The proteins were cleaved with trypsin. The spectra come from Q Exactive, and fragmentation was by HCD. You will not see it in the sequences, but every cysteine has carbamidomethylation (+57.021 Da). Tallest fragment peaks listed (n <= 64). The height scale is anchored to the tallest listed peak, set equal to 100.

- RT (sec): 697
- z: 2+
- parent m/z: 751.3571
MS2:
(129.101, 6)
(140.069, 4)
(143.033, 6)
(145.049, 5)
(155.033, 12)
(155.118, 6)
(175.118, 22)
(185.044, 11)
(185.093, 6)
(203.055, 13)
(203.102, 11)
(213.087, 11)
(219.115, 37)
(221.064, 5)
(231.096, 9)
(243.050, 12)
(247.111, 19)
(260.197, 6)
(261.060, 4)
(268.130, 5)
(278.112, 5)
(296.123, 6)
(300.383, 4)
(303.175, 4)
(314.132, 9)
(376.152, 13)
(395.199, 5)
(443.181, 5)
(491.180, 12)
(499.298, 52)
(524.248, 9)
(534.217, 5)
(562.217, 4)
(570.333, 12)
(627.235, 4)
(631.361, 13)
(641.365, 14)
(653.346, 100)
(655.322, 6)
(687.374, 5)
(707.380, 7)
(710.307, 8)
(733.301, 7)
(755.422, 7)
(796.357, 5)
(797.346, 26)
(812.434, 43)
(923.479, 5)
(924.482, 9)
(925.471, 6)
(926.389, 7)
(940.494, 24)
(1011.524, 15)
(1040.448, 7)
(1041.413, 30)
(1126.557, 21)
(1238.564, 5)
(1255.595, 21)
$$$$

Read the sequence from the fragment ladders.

The precursor's neutral mass is 1500.700 Da, given m/z 751.3571 and charge 2+.

From a start of water plus a proton (19.018), the y ions read from the C-terminal end:
y1 175.118: +156.100 = R
y2 303.175: +128.057 = Q
y4 499.298: +196.123 = maybe P + V; order not shown
y5 570.333: +71.035 = A
y6 641.365: +71.032 = A
y7 755.422: +114.057 = N
y8 812.434: +57.012 = G
y9 940.494: +128.060 = Q
y10 1011.524: +71.030 = A
y11 1126.557: +115.033 = D
y12 1255.595: +129.038 = E
Interval from the last y ion to the full peptide (MH+): 246.11 = maybe M(+15.99) + V; order not shown

b series, N-terminal residue first, counted from a proton (1.007):
b2 247.111: +246.104 = maybe M(+15.99) + V; order not shown
b3 376.152: +129.041 = E
b4 491.180: +115.028 = D
b5 562.217: +71.037 = A

That gives (246.104 Da)EDAQGNAA(196.123 Da)QR; these steps do not settle the rest.

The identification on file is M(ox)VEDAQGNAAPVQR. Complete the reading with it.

246.104 = M(ox)V (calculated 246.104)
196.123 = PV (calculated 196.121)
The peptide's calculated mass is 1500.699 Da.

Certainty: 0.99
Assignments: {"y1": 175.118, "a2": 219.115, "b2": 247.111, "y2": 303.175, "b3": 376.152, "b4": 491.180, "y4": 499.298, "b5": 562.217, "y5": 570.333, "y6": 641.365, "y7": 755.422, "b8-CH4SO": 797.346, "y8": 812.434, "y9": 940.494, "y10": 1011.524, "y11": 1126.557, "y12-NH3": 1238.564, "y12": 1255.595}